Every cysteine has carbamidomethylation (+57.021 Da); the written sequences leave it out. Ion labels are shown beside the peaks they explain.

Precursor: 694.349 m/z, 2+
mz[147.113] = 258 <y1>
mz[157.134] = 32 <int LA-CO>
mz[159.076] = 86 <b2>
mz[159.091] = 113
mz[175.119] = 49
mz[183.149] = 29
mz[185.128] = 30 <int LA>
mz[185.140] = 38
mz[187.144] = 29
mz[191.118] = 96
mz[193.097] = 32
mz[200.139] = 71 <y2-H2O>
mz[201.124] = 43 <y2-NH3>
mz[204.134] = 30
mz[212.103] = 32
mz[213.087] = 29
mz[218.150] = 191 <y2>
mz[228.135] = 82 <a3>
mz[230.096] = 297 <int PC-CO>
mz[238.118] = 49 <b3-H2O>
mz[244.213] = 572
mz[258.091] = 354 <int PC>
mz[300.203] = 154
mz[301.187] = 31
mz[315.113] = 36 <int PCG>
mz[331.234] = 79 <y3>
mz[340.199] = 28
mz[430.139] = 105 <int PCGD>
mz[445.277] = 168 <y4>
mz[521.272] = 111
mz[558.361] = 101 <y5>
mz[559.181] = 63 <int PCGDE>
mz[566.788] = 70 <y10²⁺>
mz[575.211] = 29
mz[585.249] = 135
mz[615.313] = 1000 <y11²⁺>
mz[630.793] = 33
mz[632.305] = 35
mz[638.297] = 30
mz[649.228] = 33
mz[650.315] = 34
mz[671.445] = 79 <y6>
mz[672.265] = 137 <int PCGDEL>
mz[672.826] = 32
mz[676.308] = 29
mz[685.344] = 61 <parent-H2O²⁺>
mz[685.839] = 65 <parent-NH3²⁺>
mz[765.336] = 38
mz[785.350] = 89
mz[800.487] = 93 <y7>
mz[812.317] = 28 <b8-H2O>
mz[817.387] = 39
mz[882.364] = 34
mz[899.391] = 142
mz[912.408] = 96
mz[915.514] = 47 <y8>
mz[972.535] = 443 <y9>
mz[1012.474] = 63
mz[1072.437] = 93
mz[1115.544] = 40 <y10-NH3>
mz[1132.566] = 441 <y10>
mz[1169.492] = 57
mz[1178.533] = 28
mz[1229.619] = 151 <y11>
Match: GTPCGDELINLAK, firm, 99%
Modifications: only the fixed ones | Molecular formula: C58H98N16O21S | Matched intensity: 66% | Bonds covered: 11 of 12 | Protein match: Uncharacterized protein (EHI_099350, C4M6C3) | Measured neutral mass: 1386.683 Da | Order taken from the database: G1-T2

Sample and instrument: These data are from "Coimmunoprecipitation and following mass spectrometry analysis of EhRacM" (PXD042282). Sample origin: Entamoeba histolytica HM-1:IMSS. Experimental condition: strain: HM-1:IMSS; material: trophozoites; genotype: empty vector (pEhEx-HA mock); treatment: DSP crosslinking; medium: BIS medium; extract: anti-HA co-immunoprecipitation eluate. Peptides were produced with trypsin as the protease. The measurements were made on Orbitrap Fusion Lumos.